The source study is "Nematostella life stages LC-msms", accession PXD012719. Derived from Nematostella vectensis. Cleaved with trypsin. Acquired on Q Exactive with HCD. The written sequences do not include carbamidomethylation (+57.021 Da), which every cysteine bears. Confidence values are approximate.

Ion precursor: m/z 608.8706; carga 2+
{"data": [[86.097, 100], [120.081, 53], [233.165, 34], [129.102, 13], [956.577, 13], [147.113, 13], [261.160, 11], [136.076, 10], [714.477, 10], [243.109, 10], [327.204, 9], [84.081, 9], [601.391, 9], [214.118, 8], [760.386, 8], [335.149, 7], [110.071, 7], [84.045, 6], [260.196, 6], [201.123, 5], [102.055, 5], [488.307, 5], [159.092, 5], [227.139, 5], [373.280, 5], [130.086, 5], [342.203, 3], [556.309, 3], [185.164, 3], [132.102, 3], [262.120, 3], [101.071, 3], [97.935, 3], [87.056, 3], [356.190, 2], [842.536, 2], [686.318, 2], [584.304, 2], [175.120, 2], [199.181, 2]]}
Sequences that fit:
  LFNQLLDILK (99%)
Modifications: none
Mass error: +3.2 ppm
Backbone bonds with an ion: 8 of 9
Protein match: RNA helicase aquarius (NEMVEDRAFT_v1g172247, A7SMW5)
Taxon: Nematostella vectensis
Stretches of unproven order: L1-F2
Explained peaks:
* 84.045 = Imm-Q-NH3
* 84.081 = Imm-K-NH3
* 86.097 = Imm-L/I
* 87.056 = Imm-N
* 101.071 = Imm-Q
* 120.081 = Imm-F
* 129.102 = y1-H2O
* 130.086 = y1-NH3
* 147.113 = y1
* 233.165 = a2
* 243.109 = NQ internal
* 260.196 = y2
* 261.160 = b2
* 262.120 = FN internal
* 342.203 = LLD internal
* 356.190 = NQL internal
* 373.280 = y3
* 488.307 = y4
* 601.391 = y5
* 714.477 = y6
* 842.536 = y7
* 956.577 = y8